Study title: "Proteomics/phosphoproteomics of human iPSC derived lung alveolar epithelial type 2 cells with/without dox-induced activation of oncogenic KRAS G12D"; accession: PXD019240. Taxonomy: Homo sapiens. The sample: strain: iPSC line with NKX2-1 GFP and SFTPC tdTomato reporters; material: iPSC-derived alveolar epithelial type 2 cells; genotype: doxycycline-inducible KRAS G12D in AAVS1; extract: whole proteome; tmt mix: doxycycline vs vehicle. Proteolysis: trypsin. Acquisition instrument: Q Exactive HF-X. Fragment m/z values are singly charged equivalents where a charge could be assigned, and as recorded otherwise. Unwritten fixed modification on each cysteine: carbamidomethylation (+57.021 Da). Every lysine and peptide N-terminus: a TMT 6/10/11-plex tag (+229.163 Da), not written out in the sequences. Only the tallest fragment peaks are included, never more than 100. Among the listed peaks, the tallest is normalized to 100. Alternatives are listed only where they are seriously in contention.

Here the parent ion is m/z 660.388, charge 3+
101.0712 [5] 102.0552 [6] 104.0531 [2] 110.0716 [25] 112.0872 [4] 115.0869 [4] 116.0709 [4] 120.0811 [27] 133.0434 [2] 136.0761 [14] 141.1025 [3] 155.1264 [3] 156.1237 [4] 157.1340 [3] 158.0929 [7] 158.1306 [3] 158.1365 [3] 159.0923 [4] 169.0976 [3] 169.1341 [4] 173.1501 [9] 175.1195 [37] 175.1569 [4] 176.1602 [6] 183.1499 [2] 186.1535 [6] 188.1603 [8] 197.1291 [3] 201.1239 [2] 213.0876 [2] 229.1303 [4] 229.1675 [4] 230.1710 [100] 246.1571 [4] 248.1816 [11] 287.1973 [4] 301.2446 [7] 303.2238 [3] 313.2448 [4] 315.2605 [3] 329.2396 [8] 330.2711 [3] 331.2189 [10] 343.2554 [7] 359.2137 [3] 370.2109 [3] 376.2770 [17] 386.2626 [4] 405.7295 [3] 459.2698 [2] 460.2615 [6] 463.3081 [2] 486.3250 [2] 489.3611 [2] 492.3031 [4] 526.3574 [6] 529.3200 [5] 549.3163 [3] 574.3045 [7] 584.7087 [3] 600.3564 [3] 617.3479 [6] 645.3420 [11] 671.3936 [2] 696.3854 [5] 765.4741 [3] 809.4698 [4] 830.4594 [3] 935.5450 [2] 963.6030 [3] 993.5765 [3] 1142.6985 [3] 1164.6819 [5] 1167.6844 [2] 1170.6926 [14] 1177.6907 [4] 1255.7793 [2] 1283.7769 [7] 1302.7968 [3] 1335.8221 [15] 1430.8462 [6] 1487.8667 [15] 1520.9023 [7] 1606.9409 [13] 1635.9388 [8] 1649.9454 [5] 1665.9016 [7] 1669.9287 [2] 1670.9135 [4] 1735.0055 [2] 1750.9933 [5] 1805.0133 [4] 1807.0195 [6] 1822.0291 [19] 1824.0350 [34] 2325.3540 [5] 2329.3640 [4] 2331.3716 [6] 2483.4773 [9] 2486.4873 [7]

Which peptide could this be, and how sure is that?
TEGGAPAKLFGFVAR
Reliability: secure
Next best: none close

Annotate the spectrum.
{"102.0552": "immonium E", "112.0872": "immonium R-NH3", "120.0811": "immonium F", "158.0929": "y1-NH3", "175.1195": "y1", "229.1303": "y2-NH3", "230.1710": "intact tag", "246.1571": "y2", "303.2238": "a1", "331.2189": "b1", "460.2615": "b2", "526.3574": "int(PAK)", "549.3163": "y5", "574.3045": "b4", "617.3479": "a5", "645.3420": "b5", "696.3854": "y6", "809.4698": "y7", "1142.6985": "a8", "1170.6926": "b8", "1255.7793": "a9", "1283.7769": "b9", "1430.8462": "b10", "1487.8667": "b11"}

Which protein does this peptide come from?
Tensin-1 (TNS1, Q9HBL0), residues 1785 to 1799.

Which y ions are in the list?
y1, y2, y5, y6 and y7.

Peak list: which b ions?
b1, b2, b4, b5, b8, b9, b10 and b11.

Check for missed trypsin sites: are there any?
1, namely after K8.